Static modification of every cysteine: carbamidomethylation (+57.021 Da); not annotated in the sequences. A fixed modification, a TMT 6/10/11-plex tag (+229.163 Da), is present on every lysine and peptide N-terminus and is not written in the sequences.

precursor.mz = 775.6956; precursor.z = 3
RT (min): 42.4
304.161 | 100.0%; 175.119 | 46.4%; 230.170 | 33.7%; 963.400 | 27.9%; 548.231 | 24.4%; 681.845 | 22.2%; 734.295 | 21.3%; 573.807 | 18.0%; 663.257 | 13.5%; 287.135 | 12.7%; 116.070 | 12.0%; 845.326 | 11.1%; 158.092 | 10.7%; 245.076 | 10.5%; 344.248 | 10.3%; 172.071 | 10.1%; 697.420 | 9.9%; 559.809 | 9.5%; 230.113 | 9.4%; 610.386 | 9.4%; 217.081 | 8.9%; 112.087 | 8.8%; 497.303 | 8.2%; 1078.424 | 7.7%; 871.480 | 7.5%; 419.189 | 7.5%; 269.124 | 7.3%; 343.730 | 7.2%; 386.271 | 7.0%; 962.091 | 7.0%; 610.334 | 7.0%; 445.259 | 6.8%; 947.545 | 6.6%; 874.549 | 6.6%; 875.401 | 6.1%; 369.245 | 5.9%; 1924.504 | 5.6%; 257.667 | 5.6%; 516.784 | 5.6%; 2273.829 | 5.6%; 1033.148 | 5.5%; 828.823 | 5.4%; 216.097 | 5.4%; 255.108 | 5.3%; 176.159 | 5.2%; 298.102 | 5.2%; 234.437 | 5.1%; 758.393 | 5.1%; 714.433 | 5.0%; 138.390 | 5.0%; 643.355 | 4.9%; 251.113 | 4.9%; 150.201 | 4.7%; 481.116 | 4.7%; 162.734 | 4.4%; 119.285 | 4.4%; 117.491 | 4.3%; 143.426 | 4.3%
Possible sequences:
1. RQLSSSSGNTDTQADEDER: very strong, 99%
Modified residues: only the fixed ones; Formula: C87[13C]4H150N29[15N]O41; Calculated mass: 2324.0679 Da; Protein: CAP-Gly domain-containing linker protein 1 (CLIP1, P30622); Position in protein: 1299-1317; Measured neutral mass: 2324.065 Da
Peak labels: 175.119 y1 +R, 304.161 y2 +E, 419.189 y3 +D, 548.231 y4 +E, 663.257 y5 +D, 734.295 y6 +A, 963.400 y8 +TQ, 1078.424 y9 +D, 386.271 b1 +R, 257.667 b2²⁺ +Q, 516.784 b8²⁺, 573.807 b9²⁺ +N, 681.845 b11²⁺ +TD, 158.092 y1-NH3, 287.135 y2-NH3, 845.326 y7-NH3, 497.303 b2-NH3, 610.386 b3-NH3, 697.420 b4-NH3, 871.480 b6-NH3, 172.071 int GN, 216.097 int NT, 217.081 int TD, 230.113 int TQ, 245.076 int DE, 112.087 R-NH3 immonium, 230.170 cleaved tag

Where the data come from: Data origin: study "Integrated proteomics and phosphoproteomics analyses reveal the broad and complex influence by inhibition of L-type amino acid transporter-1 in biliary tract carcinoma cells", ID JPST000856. The sample was obtained from Homo sapiens. Sample conditions: strain: KKU-213; material: biliary tract cancer cells; extract: whole proteome. Digestion: trypsin. Run on Q Exactive.